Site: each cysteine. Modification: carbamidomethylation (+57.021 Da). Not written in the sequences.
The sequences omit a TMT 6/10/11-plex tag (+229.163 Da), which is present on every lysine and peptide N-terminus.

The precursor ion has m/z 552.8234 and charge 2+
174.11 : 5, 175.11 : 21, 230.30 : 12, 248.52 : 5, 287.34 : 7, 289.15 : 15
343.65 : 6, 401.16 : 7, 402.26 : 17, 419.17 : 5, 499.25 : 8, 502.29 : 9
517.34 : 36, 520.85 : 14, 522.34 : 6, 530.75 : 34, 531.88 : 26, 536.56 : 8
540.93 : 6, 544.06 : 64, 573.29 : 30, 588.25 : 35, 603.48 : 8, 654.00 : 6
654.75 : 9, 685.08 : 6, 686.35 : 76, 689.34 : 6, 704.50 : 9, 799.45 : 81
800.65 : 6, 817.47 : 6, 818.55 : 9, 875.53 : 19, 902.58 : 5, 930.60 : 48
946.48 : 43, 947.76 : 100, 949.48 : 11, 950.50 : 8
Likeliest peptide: GNTALLMR (0.99)
Calculated monoisotopic mass: 1103.6324 Da
Precursor error: -0.1 ppm
Explained intensity: 48%
Bond coverage: 7 of 7
Protein's organism: Paratrimastix pyriformis
Precursor neutral mass: 1103.632 Da
Marked peaks:
174.11 : 5 ?, 175.11 : 21 y1, 230.30 : 12 ?, 248.52 : 5 ?, 287.34 : 7 ?, 289.15 : 15 y2-NH3
343.65 : 6 ?, 401.16 : 7 ?, 402.26 : 17 y3-NH3, 419.17 : 5 y3, 499.25 : 8 ?, 502.29 : 9 b3
517.34 : 36 ?, 520.85 : 14 ?, 522.34 : 6 ?, 530.75 : 34 ?, 531.88 : 26 ?, 536.56 : 8 ?
540.93 : 6 ?, 544.06 : 64 parent-H2O^2, 573.29 : 30 b4, 588.25 : 35 ?, 603.48 : 8 y5, 654.00 : 6 ?
654.75 : 9 ?, 685.08 : 6 ?, 686.35 : 76 b5, 689.34 : 6 ?, 704.50 : 9 y6, 799.45 : 81 b6
800.65 : 6 b6 iso1, 817.47 : 6 ?, 818.55 : 9 y7, 875.53 : 19 ?, 902.58 : 5 a7, 930.60 : 48 b7
946.48 : 43 ?, 947.76 : 100 ?, 949.48 : 11 ?, 950.50 : 8 ?

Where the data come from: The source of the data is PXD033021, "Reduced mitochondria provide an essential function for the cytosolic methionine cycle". The sample material stems from Paratrimastix pyriformis. Recorded for this sample: material: cells; tmt channels: differential centrifugation subcellular fractions (LOPIT). For digestion, trypsin was used. Instrument and fragmentation method: Orbitrap Fusion, CID. Fragment masses are of low resolution, good to about 0.5 m/z.